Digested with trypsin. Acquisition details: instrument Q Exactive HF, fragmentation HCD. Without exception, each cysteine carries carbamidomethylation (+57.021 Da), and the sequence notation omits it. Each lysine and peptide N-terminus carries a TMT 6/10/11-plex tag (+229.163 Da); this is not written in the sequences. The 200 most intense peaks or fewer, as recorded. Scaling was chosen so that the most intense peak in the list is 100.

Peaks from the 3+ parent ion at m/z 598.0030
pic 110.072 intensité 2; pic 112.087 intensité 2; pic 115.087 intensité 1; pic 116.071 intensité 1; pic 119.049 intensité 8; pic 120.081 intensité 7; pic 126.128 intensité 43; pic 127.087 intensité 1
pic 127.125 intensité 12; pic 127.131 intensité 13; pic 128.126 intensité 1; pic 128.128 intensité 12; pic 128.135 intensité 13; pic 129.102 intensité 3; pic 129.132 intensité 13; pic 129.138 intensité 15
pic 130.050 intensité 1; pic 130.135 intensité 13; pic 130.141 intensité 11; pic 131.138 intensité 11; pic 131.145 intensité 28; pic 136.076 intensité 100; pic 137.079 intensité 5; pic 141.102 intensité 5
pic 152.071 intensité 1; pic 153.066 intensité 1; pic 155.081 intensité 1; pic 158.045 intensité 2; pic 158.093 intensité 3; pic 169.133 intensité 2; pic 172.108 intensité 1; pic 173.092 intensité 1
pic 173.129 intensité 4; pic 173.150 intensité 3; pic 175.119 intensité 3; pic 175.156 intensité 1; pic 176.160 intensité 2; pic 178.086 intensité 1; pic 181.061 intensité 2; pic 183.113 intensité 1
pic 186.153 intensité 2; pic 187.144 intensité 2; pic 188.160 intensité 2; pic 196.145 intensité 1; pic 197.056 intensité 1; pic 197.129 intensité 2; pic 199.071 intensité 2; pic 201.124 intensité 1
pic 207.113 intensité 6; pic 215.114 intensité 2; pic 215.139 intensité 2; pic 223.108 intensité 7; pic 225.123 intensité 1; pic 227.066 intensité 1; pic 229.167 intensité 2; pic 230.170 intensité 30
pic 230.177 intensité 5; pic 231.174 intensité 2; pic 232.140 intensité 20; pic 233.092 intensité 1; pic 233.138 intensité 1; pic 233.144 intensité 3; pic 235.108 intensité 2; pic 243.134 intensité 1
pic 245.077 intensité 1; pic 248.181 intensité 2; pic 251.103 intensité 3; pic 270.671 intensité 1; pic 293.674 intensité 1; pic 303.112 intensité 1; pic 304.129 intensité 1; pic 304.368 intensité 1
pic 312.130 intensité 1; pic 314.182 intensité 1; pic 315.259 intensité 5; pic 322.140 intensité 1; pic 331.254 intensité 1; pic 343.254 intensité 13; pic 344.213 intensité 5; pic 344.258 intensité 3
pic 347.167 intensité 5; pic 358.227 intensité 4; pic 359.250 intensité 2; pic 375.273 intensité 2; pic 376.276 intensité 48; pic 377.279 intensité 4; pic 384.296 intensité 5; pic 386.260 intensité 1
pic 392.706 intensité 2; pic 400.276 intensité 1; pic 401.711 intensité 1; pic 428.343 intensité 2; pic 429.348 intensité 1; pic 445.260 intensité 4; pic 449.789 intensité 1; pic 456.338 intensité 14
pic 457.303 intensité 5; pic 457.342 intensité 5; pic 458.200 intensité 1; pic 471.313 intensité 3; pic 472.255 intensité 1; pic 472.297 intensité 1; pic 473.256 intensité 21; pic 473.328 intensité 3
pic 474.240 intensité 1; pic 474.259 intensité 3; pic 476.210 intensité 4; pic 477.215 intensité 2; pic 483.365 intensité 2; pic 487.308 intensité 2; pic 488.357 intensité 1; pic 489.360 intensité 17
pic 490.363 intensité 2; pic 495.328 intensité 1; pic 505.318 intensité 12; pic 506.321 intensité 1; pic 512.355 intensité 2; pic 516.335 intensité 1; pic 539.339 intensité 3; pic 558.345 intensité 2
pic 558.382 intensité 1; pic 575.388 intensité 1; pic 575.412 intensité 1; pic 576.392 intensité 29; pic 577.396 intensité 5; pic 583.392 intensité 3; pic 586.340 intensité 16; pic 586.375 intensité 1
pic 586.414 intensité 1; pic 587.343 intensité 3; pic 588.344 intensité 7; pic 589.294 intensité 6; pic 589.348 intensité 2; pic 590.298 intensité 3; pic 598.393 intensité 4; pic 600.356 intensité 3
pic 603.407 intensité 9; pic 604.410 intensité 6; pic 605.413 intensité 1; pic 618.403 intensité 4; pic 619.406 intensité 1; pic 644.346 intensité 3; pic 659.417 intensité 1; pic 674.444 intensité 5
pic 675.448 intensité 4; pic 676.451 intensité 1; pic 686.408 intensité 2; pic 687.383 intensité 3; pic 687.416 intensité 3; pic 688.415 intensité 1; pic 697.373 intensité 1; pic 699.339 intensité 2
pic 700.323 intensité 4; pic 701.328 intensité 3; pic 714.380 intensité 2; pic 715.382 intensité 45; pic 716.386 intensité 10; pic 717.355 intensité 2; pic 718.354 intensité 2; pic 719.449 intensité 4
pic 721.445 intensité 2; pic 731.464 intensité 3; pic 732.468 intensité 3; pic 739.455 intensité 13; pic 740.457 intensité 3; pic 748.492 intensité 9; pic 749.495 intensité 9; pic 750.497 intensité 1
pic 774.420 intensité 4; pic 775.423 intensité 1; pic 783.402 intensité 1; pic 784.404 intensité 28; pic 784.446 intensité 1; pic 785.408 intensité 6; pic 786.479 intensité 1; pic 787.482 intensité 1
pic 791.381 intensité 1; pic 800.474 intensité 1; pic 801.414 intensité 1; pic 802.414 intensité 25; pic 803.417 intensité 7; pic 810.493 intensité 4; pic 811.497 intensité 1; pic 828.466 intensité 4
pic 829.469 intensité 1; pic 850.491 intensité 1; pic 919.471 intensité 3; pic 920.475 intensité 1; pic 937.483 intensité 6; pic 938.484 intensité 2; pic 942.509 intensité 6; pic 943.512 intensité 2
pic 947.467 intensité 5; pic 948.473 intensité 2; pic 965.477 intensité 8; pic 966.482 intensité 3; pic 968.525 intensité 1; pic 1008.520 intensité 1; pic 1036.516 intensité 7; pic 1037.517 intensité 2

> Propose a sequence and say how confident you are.
* QIEDLNMTLEK (99%)

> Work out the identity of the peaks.
reporter 126.128, reporter 127.125, reporter 127.131, reporter 128.126, reporter 128.128, reporter 128.135, reporter 129.132, reporter 129.138, reporter 130.135, reporter 130.141, reporter 131.138, reporter 131.145, intact tag 230.170, intact tag iso1 231.174, b1 358.227, y1-NH3 359.250, y1 376.276, y1 iso1 377.279, b2 471.313, y2-H2O 487.308, y2 505.318, y2 iso1 506.321, b3 600.356, y3 618.403, y3 iso1 619.406, a4 687.383, b4-H2O 697.373, b4 715.382, b4 iso1 716.386, y4 719.449, a5 800.474, b5 828.466, b5 iso1 829.469, y5 850.491, b6 942.509, b6 iso1 943.512

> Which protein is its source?
Cytospin-A (SPECC1L, Q69YQ0), residues 661 to 671.

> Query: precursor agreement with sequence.
Against the calculated m/z of 598.0024, the error is +1.0 ppm.

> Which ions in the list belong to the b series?
b1, b2, b3, b4, b5 and b6.